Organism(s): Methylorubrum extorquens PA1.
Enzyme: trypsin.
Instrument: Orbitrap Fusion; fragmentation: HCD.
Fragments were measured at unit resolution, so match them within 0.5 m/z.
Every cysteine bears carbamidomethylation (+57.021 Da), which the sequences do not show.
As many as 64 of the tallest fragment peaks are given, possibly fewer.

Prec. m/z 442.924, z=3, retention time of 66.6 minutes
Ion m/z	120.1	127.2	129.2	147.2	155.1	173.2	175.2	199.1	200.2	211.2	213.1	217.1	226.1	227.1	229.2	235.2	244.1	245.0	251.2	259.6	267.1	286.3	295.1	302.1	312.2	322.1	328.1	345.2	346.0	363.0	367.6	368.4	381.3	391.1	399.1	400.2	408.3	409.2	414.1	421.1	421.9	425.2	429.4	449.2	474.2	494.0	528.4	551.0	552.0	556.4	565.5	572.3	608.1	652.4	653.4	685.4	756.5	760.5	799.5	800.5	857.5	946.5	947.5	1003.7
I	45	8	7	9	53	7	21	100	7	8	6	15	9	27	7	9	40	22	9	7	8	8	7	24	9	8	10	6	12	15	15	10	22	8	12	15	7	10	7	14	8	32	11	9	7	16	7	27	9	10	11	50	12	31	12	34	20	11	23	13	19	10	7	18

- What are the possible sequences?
  LLPGFFSAIHPK
How sure: 99%

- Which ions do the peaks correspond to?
  199.1 [a2], 120.1 [imm(F)], 244.1 [y2], 652.4 [y6], 227.1 [b2], 551.0 [y10^2+], 799.5 [y7], 381.3 [y3 or b4], 1003.7 [y9], 400.2 [y7^2+], 800.5 [y7 iso1], 653.4 [y6 iso1], 565.5 [y5], 946.5 [y8 or b9], 226.1 [y2-H2O], 147.2 [y1], 129.2 [y1-H2O], 408.3 [b8-H2O^2+], 528.4 [b5]